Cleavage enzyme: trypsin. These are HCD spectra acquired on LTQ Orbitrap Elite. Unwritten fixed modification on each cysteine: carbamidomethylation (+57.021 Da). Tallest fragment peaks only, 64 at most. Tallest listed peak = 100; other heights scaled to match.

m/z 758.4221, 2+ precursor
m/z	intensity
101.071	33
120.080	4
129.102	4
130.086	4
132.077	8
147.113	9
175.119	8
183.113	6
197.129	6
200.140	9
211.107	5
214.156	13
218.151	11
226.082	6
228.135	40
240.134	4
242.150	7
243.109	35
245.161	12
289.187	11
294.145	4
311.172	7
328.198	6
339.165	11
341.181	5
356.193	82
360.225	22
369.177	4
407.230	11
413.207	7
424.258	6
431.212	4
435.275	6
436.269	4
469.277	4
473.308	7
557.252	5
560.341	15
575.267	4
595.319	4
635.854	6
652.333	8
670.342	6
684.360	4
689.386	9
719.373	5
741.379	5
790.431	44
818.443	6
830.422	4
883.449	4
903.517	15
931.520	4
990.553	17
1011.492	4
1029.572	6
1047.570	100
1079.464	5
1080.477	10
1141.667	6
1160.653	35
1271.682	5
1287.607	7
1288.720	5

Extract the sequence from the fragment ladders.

Neutral precursor mass: 1514.830 Da, from m/z 758.4221 at charge 2+.

y series (read from the C-terminus; start 19.018, water plus a proton):
y1 147.113: +128.095 = K
y2 218.151: +71.038 = A
y3 289.187: +71.036 = A
y4 360.225: +71.038 = A
y5 473.308: +113.083 = L/I
y6 560.341: +87.033 = S
y7 689.386: +129.045 = E
y? 990.553: +301.167 = a gap that this step does not resolve
y? 1047.570: +57.017 = G
y? 1160.653: +113.083 = L/I
y? 1288.720: +128.067 = Q
Remaining mass between the last y ion and MH+: 227.12 = a gap that fits L/I + N, or Q + V (order open)

The b ladder begins at 1.007 (a proton) and is read from the N-terminus:
b2 228.135: +227.128 = a gap that fits A + R, or L/I + N, or Q + V (order open)
b3 356.193: +128.058 = Q
b4 469.277: +113.084 = L/I

Sequence with mass gaps: [227.128]QLG[301.167]ESLAAAK. L is written for L/I.

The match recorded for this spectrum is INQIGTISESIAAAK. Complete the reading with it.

IN weighs 227.127, for the gap of 227.128.
TIS weighs 301.164, for the gap of 301.167.
The peptide's calculated mass is 1514.830 Da.

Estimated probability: 0.99
Ions assigned:
mz,ion
1047.570,y11
356.193,b3
228.135,b2
243.109,internal NQ
1160.653,y12
101.071,imm Q
360.225,y4
990.553,y10
560.341,y6
214.156,internal QI-CO
289.187,y3
339.165,b3-NH3
218.151,y2
147.113,y1
689.386,y7
200.140,a2
473.308,y5
242.150,internal QI
635.854,y13-H2O 2+
328.198,a3
1288.720,y13
1271.682,y13-NH3
211.107,b2-NH3
469.277,b4
431.212,internal TISE
129.102,y1-H2O
130.086,y1-NH3